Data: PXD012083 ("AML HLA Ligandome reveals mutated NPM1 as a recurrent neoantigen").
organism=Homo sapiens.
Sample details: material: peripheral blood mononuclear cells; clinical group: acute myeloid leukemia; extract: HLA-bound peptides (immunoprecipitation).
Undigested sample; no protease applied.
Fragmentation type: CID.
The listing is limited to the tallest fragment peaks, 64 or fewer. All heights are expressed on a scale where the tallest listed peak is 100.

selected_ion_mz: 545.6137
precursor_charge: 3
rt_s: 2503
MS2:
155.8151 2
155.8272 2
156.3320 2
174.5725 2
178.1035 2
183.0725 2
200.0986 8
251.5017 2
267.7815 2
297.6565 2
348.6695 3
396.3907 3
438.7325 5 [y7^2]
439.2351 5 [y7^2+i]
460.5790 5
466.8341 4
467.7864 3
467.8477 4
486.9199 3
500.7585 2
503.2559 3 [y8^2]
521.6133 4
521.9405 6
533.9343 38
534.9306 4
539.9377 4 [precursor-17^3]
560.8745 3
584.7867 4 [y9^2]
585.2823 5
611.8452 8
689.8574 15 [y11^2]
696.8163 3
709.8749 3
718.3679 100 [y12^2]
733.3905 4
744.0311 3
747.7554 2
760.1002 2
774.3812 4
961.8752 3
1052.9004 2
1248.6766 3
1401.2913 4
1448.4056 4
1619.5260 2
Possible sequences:
  AQGPLYEQRSTQTR, probability 0.90
Modifications: none; Calculated mass: 1633.8172 Da; Backbone bonds with an ion: 5 of 13; Protein's organism: Homo sapiens; Observed mass: 1633.819 Da; Residues whose order the peaks leave open: A1-Q2, P4-L5, Q8-R14